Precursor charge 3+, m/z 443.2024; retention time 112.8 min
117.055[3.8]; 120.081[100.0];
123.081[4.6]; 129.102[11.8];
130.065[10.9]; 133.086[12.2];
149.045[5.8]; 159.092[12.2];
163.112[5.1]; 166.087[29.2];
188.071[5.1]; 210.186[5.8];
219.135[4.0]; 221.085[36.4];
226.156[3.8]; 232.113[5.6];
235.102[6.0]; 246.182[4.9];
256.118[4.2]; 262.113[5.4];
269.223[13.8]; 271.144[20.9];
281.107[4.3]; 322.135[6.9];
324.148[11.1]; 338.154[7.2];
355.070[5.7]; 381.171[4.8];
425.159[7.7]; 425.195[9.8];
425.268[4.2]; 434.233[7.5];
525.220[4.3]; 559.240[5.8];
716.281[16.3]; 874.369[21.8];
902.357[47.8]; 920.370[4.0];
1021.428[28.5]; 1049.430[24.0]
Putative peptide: YYHHDWFIF - 98%
Modifications: none
Chemical formula: C69H78N14O14
Precursor mass error: +2.4 ppm
Explained intensity: 53%
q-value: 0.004
Protein match: H(+)/Cl(-) exchange transporter 3 (CLCN3, P51790)
Position in protein: 550-558
Taxon: Homo sapiens
Residues whose order the peaks leave open: Y1-D5
Peak identities:
120.081 immonium F
902.357 b6
166.087 y1
1021.428 a7
1049.430 b7
874.369 a6
716.281 b5
159.092 immonium W
525.220 b7++

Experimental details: The sample was sourced from Homo sapiens. Keep in mind that nobody digested this sample with a protease before measuring it. The instrument was Orbitrap Ascend.